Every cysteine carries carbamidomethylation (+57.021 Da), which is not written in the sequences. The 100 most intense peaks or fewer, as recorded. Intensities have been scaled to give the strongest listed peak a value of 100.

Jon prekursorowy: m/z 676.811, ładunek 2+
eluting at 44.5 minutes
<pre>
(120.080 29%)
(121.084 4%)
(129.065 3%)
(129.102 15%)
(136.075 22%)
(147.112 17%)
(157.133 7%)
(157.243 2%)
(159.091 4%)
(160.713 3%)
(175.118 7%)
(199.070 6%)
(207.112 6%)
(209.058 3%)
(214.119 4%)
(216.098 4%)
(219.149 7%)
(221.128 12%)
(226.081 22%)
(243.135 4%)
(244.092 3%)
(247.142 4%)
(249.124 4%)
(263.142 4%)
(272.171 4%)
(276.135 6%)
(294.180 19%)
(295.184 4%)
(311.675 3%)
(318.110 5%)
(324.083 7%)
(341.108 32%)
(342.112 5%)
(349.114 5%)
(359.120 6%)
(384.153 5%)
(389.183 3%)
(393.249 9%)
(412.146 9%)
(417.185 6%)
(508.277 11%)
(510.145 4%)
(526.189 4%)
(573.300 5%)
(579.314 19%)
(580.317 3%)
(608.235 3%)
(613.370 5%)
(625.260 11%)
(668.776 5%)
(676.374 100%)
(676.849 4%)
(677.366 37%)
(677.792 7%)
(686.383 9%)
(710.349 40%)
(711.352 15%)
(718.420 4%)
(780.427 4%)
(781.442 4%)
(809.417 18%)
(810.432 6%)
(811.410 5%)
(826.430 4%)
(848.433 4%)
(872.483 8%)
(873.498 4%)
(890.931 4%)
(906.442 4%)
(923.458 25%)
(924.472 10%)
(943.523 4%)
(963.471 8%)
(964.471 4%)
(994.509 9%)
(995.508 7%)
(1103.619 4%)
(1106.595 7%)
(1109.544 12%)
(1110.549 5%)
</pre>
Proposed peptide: ENDANVMADVFK
Match confidence: 0.99
Molecular formula: C57H89N15O21S
Theoretical neutral mass: 1351.6078 Da
Explained intensity: 49%
Bond coverage: 10 of 11
Protein: Centromere/kinetochore protein zw10 homolog (czw-1, Q19642)
Taxon: Caenorhabditis elegans
Fragment annotation:
147.112: y1
294.180: y2
393.249: y3
508.277: y4
579.314: y5
710.349: y6
809.417: y7
923.458: y8
994.509: y9
1109.544: y10
244.092: b2
359.120: b3
129.102: y1-H2O
906.442: y8-NH3
226.081: b2-H2O
341.108: b3-H2O
412.146: b4-H2O
526.189: b5-H2O
625.260: b6-H2O
216.098: a2
214.119: internal NV
219.149: internal VF-CO
247.142: internal VF
318.110: internal MAD
120.080: immonium F
121.084: immonium F M+1
295.184: y2 M+1
342.112: b3-H2O M+1
580.317: y5 M+1
711.352: y6 M+1
995.508: y9 M+1
1110.549: y10 M+1

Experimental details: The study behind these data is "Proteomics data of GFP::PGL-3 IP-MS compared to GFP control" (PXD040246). Biological source: Caenorhabditis elegans. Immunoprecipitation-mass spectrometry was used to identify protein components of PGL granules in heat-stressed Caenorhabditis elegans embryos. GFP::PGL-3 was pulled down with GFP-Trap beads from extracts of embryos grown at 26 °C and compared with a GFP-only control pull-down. Conditions of this sample: material: embryos; treatment: heat stress (26 °C); extract: GFP-Trap immunoprecipitation. enzyme=trypsin. Data were collected with HCD fragmentation on Orbitrap Exploris 480.